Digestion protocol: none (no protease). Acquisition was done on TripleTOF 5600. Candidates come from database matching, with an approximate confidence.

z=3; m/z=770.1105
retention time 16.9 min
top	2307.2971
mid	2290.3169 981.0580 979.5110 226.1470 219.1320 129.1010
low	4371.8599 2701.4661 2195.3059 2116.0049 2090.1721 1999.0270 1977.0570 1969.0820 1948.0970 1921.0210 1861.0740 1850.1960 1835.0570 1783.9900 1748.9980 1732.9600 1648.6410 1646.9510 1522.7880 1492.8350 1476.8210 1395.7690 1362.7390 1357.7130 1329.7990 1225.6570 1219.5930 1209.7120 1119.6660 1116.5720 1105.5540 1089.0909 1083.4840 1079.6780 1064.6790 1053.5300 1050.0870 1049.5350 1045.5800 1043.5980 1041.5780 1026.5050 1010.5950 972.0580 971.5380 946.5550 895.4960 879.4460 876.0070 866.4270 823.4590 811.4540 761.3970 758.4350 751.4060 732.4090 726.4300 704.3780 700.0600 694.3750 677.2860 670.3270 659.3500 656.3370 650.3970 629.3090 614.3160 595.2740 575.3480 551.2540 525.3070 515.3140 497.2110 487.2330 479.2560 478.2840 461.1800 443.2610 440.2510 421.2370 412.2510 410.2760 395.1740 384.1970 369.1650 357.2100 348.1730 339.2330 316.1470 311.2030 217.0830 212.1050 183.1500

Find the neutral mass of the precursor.
Result 2307.310 Da; calc: (m/z − 1.00728) × 3.

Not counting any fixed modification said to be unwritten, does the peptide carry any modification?
No, none.

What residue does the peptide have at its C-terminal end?
Leucine or isoleucine, written L/I.

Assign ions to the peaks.
- y2 +SL, 219.1320
- y3 +E, 348.1730
- y5 +KV, 575.3480
- y6 +E, 704.3780
- y8 +FQ, 979.5110
- y9 +H, 1116.5720
- y11 +IQ, 1357.7130
- y15, 1783.9900
- y18(3+) +KAD, 700.0600
- y19(3+) +P, 732.4090
- b3 +LPK, 339.2330
- b4 +A, 410.2760
- b5 +D, 525.3070
- b10, 1064.6790
- b12 +QH, 1329.7990
- b17(2+), 981.0580
- b18 +E, 2090.1721
- b18(2+), 1045.5800
- b19(2+) +S, 1089.0909
- y10-NH3(2+), 614.3160
- b17-H2O(2+), 972.0580
- a2, 183.1500

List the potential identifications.
LPKADKKAVIQHFQEKVESL, very strong, 99%